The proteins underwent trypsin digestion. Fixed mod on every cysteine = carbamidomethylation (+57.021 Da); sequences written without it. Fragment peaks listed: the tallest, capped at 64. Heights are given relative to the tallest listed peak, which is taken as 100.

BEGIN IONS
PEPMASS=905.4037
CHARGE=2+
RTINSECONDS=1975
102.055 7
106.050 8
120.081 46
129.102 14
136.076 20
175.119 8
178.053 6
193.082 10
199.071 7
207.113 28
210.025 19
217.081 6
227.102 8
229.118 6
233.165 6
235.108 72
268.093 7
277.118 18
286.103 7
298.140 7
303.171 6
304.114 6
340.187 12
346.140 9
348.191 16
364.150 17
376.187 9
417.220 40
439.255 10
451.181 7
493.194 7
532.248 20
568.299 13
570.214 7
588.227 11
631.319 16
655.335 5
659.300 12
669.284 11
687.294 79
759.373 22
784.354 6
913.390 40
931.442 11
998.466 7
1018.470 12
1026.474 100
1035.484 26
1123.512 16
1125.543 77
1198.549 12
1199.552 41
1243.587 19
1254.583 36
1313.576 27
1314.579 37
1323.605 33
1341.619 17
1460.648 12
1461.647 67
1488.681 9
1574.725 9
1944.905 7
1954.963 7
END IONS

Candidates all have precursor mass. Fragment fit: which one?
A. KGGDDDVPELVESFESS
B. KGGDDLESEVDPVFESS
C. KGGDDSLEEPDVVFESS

KGGDDDVPELVESFESS (A).

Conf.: very high, 99%
Peak labels: 102.055 imm. E, 106.050 y1, 120.081 imm. F, 193.082 y2, 199.071 int. ES-H2O, 217.081 int. ES, 227.102 int. PE, 229.118 int. VE, 277.118 int. FE, 304.114 y3-H2O, 340.187 int. PEL, 346.140 int. ESF-H2O, 364.150 int. ESF, 439.255 int. VPEL, 451.181 y4-H2O, 493.194 int. ESFE, 568.299 int. PELVE, 570.214 b6-H2O, 588.227 b6, 659.300 a7, 669.284 b7-H2O, 687.294 b7, 784.354 b8, 913.390 b9, 1026.474 b10, 1123.512 y10, 1125.543 b11, 1254.583 b12, 1323.605 b13-H2O, 1341.619 b13, 1488.681 b14
Likely also present: YAIFDYEFQVDGGQR [z=2] - 175.119 y1, 235.108 b2, 348.191 b3, 417.220 y4, 532.248 y5, 631.319 y6, 759.373 y7, 1035.484 y9, 1198.549 y10, 1313.576 y11, 1460.648 y12